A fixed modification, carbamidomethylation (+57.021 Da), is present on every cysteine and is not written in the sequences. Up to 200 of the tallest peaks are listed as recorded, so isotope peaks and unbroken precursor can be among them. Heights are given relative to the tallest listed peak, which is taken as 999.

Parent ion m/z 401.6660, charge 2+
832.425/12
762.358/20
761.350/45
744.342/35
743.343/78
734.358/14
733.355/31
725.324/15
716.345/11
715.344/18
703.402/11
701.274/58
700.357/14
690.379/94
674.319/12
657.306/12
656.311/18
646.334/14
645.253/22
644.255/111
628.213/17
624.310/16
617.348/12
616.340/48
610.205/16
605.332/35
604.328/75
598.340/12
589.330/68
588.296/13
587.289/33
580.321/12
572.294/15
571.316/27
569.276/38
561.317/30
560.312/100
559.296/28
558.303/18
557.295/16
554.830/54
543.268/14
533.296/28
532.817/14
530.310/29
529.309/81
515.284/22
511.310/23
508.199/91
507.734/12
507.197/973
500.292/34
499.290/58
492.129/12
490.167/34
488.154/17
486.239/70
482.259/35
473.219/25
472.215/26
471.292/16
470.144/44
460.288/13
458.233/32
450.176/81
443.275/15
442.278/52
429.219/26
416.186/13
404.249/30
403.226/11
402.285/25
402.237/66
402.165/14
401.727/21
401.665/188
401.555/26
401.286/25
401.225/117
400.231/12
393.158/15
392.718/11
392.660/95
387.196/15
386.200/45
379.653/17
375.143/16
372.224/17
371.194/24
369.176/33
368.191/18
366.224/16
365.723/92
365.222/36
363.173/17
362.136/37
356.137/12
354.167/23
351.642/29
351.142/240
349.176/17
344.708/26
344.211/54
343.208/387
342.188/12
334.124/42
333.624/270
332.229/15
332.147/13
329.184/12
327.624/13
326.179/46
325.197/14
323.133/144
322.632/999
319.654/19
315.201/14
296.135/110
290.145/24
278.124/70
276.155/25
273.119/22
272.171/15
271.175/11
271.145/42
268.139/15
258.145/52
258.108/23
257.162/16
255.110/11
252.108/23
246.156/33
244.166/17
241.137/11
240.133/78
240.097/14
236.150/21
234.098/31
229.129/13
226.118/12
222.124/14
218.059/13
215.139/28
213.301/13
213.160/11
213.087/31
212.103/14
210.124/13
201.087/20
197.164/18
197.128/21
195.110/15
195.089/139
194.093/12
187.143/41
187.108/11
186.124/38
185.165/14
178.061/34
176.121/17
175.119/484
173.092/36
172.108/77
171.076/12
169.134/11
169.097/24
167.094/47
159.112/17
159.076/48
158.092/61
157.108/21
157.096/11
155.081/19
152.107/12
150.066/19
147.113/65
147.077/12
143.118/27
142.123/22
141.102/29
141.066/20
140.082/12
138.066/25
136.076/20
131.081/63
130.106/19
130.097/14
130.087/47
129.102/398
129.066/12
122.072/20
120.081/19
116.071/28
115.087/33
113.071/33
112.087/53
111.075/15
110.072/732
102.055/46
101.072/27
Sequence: TGHGCDR
Est. probability: 0.99
Mods: only the fixed ones
Monoisotopic mass: 801.3188 Da
Matched intensity: 49%
Bond coverage: 6 of 6
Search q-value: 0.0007
Species: Mus musculus
Measured neutral mass: 801.317 Da
Specificity: one end was not made by the enzyme
Stretches of unproven order: none
Peak assignments: imm(H) (110.072); imm(H) iso1 (111.075); imm(R-NH3) (112.087); a2 (131.081); b2-H2O (141.066); y1-H2O (157.108); y1-NH3 (158.092); b2 (159.076); internal-GH-CO (167.094); y1 (175.119); y1 iso1 (176.121); internal-GH (195.089); internal-GC (218.059); internal-GHG (252.108); a3 (268.139); y2-NH3 (273.119); b3-H2O (278.124); y2 (290.145); b3 (296.135); y5(2+) (322.632); y5(2+) iso1 (323.133); y6(2+) (351.142); y6(2+) iso1 (351.642); parent-H2O(2+) (392.660); parent-H2O(2+) iso1 (393.158); parent(2+) (401.665); parent(2+) iso1 (402.165); y3 (450.176); internal-HGCD (470.144); y4-NH3 (490.167); y4 (507.197); y4 iso1 (508.199); b6-H2O (610.205); b6 (628.213); y5 (644.255); y5 iso1 (645.253); y6 (701.274)

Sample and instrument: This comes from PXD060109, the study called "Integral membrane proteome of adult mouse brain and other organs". Source organism: Mus musculus. The protein sample was treated with trypsin for digestion.